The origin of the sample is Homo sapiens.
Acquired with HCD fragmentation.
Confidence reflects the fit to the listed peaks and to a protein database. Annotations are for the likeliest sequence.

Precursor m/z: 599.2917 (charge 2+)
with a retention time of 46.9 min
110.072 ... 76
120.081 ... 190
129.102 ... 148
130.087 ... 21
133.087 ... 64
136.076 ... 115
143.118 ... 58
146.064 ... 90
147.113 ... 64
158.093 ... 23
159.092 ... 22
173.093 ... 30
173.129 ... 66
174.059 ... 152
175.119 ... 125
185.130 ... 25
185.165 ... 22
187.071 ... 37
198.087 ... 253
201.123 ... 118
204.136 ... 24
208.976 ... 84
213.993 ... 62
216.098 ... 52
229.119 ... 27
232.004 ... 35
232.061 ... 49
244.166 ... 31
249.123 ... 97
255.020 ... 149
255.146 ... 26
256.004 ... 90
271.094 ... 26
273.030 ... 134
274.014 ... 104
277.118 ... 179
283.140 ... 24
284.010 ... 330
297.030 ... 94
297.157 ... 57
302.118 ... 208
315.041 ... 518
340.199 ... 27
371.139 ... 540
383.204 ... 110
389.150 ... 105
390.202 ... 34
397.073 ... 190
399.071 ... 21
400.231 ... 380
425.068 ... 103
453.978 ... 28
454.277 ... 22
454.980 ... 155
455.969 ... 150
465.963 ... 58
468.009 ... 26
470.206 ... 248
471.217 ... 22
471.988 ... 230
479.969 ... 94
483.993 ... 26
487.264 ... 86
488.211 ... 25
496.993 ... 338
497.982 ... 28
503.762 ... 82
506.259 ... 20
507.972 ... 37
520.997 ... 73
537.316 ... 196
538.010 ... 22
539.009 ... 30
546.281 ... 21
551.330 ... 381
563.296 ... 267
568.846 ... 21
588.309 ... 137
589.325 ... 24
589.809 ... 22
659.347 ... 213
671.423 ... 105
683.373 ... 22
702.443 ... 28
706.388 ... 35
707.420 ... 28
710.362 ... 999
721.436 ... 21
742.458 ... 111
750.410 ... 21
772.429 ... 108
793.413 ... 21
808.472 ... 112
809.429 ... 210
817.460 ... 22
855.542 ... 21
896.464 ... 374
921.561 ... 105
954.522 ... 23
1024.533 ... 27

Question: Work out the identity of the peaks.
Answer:
y1 +R 175.119
y4 +PAG 400.231
y5 +Y 563.296
y6 +F 710.362
y7 +V 809.429
y8 +S 896.464
y9 +Q 1024.533
b1 +[+42.0106]-M 174.059
b2 +Q 302.118
b3 +S 389.150
y1-NH3 158.093
y4-NH3 383.204
y9-H2O++ 503.762
b3-H2O 371.139
b4-H2O 470.206
a1 146.064
immonium F 120.081
immonium Y 136.076

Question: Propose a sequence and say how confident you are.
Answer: [+42.0106]-MQSVFYPAGR 99%

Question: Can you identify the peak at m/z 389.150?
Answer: At m/z 389.150: b3, corresponding to the first 3 residues (MQS), charge 1+.

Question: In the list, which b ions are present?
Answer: b1, b2 and b3.